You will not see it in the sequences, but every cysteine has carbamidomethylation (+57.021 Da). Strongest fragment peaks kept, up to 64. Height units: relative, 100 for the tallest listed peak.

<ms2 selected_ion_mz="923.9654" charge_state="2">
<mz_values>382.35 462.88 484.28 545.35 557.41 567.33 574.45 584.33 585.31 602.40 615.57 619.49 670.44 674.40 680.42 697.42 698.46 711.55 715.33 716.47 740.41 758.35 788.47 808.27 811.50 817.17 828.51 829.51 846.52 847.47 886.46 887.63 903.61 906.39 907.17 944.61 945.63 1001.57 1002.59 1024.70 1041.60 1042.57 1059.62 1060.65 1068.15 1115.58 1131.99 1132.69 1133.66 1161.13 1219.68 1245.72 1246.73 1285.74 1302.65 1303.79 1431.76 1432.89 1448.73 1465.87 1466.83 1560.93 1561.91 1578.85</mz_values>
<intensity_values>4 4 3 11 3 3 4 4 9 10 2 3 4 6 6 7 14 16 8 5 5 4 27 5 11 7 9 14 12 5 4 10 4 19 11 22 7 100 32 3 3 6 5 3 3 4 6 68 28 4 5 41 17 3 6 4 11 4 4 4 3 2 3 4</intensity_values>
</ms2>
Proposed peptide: LTSNWLMGGVNEYLNK(+8)
Confidence: 99%
Lower-ranked matches: nothing close
Mods: a heavy SILAC label on K16
Protein match: Aspartyl/glutamyl-tRNA(Asn/Gln) amidotransferase subunit B (gatB, A6QIC7)
Residues: 339-354
Observed mass: 1845.916 Da
Order taken from the database: L1-T2, S3-N4, N15-K16
Annotation: y3 (382.35), y4 (545.35), a5 (574.45), b5-H2O (584.33), b5-NH3 (585.31), b5 (602.40), y5 (674.40), b6-H2O (697.42), b6-NH3 (698.46), b6 (715.33), y6 (788.47), y14²⁺ (817.17), b7-H2O (828.51), b7-NH3 (829.51), b7 (846.52), b7 M+1 (847.47), b8-NH3 (886.46), y7 (887.63), b8 (903.61), y8 (944.61), y8 M+1 (945.63), y9 (1001.57), y9 M+1 (1002.59), b10-H2O (1041.60), b10-NH3 (1042.57), b10 (1059.62), b10 M+1 (1060.65), y10-NH3 (1115.58), y10 (1132.69), y10 M+1 (1133.66), y11 (1245.72), y11 M+1 (1246.73), b12-NH3 (1285.74), b12 (1302.65), b12 M+1 (1303.79), y12 (1431.76), y12 M+1 (1432.89), b13-NH3 (1448.73), b13 (1465.87), b13 M+1 (1466.83), b14-H2O (1560.93), b14-NH3 (1561.91), b14 (1578.85)

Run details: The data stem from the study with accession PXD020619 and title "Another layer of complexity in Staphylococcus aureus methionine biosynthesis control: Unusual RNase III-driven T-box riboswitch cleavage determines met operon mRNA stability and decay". Species: Staphylococcus aureus subsp. aureus str. Newman. Sample details: strain: Newman; material: cells; medium: chemically defined medium without methionine; treatment: methionine addition after methionine deprivation; dose: 10 mM methionine. The sample was digested using trypsin. The fragment scans are low resolution (about ±0.5 m/z).